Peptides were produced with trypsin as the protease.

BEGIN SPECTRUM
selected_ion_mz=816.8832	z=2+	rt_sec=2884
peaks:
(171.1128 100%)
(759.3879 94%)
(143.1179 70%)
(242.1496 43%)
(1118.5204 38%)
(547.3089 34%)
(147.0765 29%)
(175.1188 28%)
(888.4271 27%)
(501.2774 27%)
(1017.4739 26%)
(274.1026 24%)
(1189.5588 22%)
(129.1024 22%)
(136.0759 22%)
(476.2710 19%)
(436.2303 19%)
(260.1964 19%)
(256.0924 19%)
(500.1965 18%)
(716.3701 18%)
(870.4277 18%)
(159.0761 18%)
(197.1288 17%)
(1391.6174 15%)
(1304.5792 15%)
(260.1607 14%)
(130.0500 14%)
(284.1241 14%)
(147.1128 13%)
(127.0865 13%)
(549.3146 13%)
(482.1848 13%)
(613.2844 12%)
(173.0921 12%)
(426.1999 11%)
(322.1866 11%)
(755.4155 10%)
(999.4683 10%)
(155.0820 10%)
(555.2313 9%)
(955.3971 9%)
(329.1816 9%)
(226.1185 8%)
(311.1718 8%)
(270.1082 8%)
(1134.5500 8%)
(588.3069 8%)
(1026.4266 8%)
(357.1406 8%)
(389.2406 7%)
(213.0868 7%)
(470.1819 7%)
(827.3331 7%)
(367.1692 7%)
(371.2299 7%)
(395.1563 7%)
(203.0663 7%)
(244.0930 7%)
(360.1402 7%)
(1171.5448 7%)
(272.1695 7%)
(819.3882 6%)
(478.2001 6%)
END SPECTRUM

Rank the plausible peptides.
{"GLASDATEEPDASELK": "very strong, 99%"}

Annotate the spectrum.
* 147.11 = y(1) +K
* 260.20 = y(2) +L
* 389.24 = y(3) +E
* 476.27 = y(4) +S
* 547.31 = y(5) +A
* 759.39 = y(7) +PD
* 888.43 = y(8) +E
* 1017.47 = y(9) +E
* 1118.52 = y(10) +T
* 1189.56 = y(11) +A
* 1304.58 = y(12) +D
* 1391.62 = y(13) +S
* 171.11 = b(2) +GL
* 242.15 = b(3) +A
* 329.18 = b(4) +S
* 129.10 = y(1)-H2O
* 371.23 = y(3)-H2O
* 870.43 = y(8)-H2O
* 999.47 = y(9)-H2O
* 1171.54 = y(11)-H2O
* 311.17 = b(4)-H2O
* 426.20 = b(5)-H2O
* 143.12 = a(2)
* 155.08 = internal AT-H2O
* 159.08 = internal AS
* 173.09 = internal AT
* 203.07 = internal SD
* 213.09 = internal PD
* 256.09 = internal ASD-H2O
* 274.10 = internal ASD
* 284.12 = internal PDA
* 360.14 = internal TEE
* 500.20 = internal PDASE
* 613.28 = internal PDASEL

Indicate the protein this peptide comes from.
Cytosolic purine 5'-nucleotidase (PTSG_12614, F2UHD5, Salpingoeca rosetta), residues 310 to 325.

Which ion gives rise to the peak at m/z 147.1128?
The ion y(1) accounts for m/z 147.1128: the last residue (K), charge 1+.